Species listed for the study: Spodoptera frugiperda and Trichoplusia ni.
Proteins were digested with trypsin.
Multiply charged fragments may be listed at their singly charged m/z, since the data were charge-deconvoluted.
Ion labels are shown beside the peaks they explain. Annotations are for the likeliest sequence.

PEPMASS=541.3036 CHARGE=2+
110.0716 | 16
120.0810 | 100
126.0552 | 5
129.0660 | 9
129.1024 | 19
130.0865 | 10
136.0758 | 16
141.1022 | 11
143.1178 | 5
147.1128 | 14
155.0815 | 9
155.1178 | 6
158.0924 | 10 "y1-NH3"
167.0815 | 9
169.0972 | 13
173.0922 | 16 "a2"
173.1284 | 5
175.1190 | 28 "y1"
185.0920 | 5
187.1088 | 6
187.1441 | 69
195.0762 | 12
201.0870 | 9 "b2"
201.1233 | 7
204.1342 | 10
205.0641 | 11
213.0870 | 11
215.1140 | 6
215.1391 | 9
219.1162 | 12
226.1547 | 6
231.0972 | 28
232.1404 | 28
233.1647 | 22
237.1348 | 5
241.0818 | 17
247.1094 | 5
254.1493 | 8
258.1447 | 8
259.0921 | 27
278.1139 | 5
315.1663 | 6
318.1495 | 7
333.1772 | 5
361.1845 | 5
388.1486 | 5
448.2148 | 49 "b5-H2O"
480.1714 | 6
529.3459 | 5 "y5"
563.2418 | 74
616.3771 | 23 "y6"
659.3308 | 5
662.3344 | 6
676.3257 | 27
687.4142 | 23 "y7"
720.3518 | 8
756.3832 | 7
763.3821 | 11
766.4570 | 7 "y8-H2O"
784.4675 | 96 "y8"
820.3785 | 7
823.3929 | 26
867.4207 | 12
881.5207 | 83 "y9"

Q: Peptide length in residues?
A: Residue count: 11.

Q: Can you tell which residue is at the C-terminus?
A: Arginine, written R.

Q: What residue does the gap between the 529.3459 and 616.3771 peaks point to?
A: The residue mass of serine (S) is 87.0320, which matches the gap of 87.0312.

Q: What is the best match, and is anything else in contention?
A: AEPPASAAVLR (prob. 0.99)

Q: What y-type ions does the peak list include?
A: y1, y5, y6, y7, y8 and y9.

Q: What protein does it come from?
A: Conserved oligomeric Golgi complex subunit 7 (LOC118278669, A0A9R0F2I9, Spodoptera frugiperda), residues 519 to 529 (other genes whose proteins hold it: 2).